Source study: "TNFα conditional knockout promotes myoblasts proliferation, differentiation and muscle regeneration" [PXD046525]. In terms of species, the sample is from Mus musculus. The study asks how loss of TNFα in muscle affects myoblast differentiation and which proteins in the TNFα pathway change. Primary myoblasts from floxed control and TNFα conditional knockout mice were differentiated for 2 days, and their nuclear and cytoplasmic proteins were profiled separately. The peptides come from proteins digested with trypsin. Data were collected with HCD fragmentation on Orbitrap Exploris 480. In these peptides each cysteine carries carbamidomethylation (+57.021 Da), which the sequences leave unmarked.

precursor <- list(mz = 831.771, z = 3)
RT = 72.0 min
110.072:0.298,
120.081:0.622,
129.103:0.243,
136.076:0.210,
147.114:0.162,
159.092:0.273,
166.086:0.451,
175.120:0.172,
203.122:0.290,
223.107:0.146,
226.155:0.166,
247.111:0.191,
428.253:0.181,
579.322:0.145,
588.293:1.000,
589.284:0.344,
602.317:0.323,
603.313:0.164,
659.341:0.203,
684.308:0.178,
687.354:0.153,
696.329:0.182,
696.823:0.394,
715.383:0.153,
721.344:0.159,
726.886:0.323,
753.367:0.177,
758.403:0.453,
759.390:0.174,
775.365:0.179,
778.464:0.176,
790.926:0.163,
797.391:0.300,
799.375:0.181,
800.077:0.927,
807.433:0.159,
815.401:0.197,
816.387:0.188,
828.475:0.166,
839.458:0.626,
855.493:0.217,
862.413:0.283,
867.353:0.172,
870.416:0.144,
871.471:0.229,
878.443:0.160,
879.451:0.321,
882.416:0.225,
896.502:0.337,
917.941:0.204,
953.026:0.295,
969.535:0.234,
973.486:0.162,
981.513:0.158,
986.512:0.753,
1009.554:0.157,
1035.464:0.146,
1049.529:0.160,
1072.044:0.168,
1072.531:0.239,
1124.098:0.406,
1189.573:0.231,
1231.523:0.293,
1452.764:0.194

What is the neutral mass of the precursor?
Evaluating 3 × (m/z − 1.00728) gives 2492.291 Da.

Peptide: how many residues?
It has 22 residues.

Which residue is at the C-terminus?
Arginine, R.

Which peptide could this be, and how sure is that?
VM[Oxidation]DNLNLPKPQQIDIAVPANMR (secure)

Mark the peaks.
588.293 [y5], 986.512 [y9], 839.458 [y15(2+)], 758.403 [y7], 1124.098 [y20(2+)], 726.886 [y13(2+)], 953.026 [y17(2+)], 871.471 [y8], 1452.764 [y13], 247.111 [b2], 816.387 [b7], 799.375 [b7-NH3], 175.120 [y1], 790.926 [y14(2+)], 1009.554 [y18(2+)], 687.354 [y6], 579.322 [int. PKPQQ]

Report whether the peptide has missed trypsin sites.
No site was missed.

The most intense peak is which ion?
The peak at m/z 588.293 belongs to y5, i.e. the last 5 residues (PANMR), charge 1+.

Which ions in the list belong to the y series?
y1, y5, y6, y7, y8, y9, y13, y14, y15, y17, y18 and y20.